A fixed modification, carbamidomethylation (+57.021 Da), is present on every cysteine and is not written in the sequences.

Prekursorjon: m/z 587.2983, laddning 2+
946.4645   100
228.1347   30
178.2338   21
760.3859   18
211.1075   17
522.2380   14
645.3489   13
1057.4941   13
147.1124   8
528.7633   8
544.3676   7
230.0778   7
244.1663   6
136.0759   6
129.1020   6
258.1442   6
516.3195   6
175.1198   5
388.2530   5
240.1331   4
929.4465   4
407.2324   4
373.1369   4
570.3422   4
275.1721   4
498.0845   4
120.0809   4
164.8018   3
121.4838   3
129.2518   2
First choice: VQWDEQLQK [0.99]
Modified residues: none; Molecular formula: C52H80N14O17; Species: Trichoplusia ni; Residues the ladder does not order: V1-Q2
Annotated peaks: y7 (946.4645), b2 (228.1347), y6 (760.3859), b2-NH3 (211.1075), y5 (645.3489), y8-NH3 (1057.4941), y1 (147.1124), y8-H2O 2+ (528.7633), y1-H2O (129.1020), y2-NH3 (258.1442), y4 (516.3195), y3 (388.2530), y7-NH3 (929.4465), internal-DEQ (373.1369), y2 (275.1721)

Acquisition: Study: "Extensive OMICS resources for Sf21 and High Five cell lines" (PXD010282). The study's record names Spodoptera frugiperda and Trichoplusia ni. The sample: strain: High Five; material: cells; extract: tryptic peptides, high pH reversed-phase prefractionated; method: MaxQuant Andromeda peak list, HCD FTMS. Protease used: trypsin. Fragments with a clear isotope pattern were recalculated as singly charged ions.